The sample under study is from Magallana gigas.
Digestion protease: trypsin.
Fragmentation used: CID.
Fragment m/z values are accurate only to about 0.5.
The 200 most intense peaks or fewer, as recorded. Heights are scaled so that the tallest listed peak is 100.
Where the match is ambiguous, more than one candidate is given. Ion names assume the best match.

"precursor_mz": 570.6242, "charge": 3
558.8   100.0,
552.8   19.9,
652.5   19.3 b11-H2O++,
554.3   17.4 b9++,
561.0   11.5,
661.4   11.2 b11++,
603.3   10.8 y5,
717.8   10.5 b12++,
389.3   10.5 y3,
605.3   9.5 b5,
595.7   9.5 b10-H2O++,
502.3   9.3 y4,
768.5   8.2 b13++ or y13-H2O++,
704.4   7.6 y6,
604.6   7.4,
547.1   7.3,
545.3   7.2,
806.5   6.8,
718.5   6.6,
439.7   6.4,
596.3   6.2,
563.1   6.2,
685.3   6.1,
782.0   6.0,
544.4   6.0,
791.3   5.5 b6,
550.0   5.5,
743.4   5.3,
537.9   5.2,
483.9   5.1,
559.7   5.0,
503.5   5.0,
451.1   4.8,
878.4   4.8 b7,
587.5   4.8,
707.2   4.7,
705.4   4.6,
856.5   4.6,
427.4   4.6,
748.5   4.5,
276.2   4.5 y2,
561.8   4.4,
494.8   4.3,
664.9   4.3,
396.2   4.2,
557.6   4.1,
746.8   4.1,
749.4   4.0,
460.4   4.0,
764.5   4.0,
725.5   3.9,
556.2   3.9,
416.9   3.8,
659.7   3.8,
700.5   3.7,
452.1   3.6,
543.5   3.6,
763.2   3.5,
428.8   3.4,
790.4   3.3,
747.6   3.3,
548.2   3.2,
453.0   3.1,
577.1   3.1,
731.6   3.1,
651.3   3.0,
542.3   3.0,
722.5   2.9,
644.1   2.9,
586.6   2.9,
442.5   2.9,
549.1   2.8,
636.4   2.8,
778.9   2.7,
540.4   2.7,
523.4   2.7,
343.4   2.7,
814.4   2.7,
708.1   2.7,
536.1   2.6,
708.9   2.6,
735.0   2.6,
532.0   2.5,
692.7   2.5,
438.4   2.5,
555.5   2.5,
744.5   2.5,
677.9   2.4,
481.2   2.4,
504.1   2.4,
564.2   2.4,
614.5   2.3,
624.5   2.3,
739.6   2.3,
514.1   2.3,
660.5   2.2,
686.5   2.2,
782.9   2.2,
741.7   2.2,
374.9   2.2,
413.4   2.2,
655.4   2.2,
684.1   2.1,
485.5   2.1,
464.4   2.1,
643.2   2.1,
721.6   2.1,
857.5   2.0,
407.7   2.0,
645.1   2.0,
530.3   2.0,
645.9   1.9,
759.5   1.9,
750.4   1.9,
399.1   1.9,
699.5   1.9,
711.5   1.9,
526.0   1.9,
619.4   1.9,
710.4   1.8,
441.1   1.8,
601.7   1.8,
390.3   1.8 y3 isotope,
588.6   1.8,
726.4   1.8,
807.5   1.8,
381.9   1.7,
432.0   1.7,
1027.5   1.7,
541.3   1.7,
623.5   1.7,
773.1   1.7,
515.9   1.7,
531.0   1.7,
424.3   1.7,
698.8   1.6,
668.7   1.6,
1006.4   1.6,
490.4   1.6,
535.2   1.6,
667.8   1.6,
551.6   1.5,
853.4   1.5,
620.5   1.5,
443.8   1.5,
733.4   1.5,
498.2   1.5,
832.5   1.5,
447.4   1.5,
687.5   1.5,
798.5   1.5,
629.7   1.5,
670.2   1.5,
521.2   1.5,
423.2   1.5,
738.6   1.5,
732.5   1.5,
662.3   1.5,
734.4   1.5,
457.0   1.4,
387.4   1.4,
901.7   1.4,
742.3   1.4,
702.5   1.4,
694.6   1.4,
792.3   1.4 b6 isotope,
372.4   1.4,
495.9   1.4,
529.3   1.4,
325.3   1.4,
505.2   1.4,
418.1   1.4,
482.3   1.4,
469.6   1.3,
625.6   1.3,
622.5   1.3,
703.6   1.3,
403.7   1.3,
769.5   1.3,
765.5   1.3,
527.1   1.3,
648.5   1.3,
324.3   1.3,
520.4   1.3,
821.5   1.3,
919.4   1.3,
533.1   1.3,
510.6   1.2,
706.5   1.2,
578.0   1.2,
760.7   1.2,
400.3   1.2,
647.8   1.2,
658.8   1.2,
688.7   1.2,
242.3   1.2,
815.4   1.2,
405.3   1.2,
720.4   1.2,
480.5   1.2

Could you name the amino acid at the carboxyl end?
It is arginine (R).

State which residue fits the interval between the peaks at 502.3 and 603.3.
For a gap of 101.0, the match is threonine (T), with residue mass 101.0.

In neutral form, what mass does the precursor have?
1708.851 Da, from (m/z − 1.00728) × 3.

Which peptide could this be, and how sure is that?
{"RAFDDWSQTTILTR": 0.99}

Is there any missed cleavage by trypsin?
1, namely after R1.

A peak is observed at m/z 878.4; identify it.
You are looking at b7 at m/z 878.4, which corresponds to the first 7 residues (RAFDDWS), charge 1+.